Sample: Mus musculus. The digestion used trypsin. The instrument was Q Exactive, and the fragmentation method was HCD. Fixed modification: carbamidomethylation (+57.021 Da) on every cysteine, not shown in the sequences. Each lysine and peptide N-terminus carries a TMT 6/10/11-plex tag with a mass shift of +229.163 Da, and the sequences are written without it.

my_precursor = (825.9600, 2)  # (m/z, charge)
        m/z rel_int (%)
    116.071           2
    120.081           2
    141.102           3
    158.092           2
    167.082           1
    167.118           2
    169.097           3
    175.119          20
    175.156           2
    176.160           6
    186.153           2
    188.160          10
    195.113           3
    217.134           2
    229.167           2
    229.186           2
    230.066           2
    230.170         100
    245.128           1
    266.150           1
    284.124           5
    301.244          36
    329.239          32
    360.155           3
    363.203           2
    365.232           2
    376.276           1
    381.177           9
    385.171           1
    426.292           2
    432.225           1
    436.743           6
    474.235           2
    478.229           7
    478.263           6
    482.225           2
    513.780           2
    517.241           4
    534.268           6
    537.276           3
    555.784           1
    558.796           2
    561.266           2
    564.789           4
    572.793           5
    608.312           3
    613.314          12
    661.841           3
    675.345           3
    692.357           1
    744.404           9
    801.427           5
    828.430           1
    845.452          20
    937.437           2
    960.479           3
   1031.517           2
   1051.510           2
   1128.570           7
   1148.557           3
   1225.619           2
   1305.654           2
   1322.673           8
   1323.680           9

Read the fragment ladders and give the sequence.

The precursor at m/z 825.9600 with charge 2+ has a neutral mass of 1649.905 Da.

y fragments, read from the C-terminus, starting with one water and one proton (19.018):
y1 175.119: +156.101 = R
y 534.268: +359.149 = an unassigned stretch
y 744.404: +210.136 = a gap that fits L/I + P (order open)
y 845.452: +101.048 = T
y 960.479: +115.027 = D
y 1031.517: +71.038 = A
y 1128.570: +97.053 = P
y 1225.619: +97.049 = P
y 1322.673: +97.054 = P
Last y -> MH+ (whole peptide): 328.24 = V with the terminal +229.16

With a proton (1.007) as the starting point, the b ladder from the N-terminus reads:
b1 329.239: +328.232 = V with the terminal +229.16
b2 426.292: +97.053 = P

These singly charged ions give only part of the sequence: VPPPADT<210.136><359.149>R.

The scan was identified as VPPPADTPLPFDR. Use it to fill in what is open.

PL accounts for the 210.136 gap (calc. 210.137).
PFD accounts for the 359.149 gap (calc. 359.148).
Calculated mass 1649.898 Da; observed 1649.905 Da.

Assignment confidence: secure, 99%
Peaks accounted for: y(1) (175.119) | y(4) (534.268) | y(6) (744.404) | y(7) (845.452) | y(8) (960.479) | y(9) (1031.517) | y(10) (1128.570) | y(10) 2+ (564.789) | y(11) (1225.619) | y(11) 2+ (613.314) | y(12) (1322.673) | y(12) 2+ (661.841) | b(1) (329.239) | b(2) (426.292) | y(1)-NH3 (158.092) | y(4)-NH3 (517.241) | y(7)-NH3 (828.430) | y(10)-H2O 2+ (555.784) | y(12)-NH3 (1305.654) | a(1) (301.244) | int. PA-CO (141.102) | int. PP-CO (167.118) | int. PA (169.097) | int. PP (195.113) | int. PF-CO (217.134) | int. PF (245.128) | int. PPA (266.150) | int. PAD (284.124) | int. PFD (360.155) | int. PPPA (363.203) | int. PPAD (381.177) | int. PADT (385.171) | int. PPPAD (478.229) | int. PPADT (482.225) | imm. F (120.081) | tag ion (230.170) | y(12) 13C (1323.680)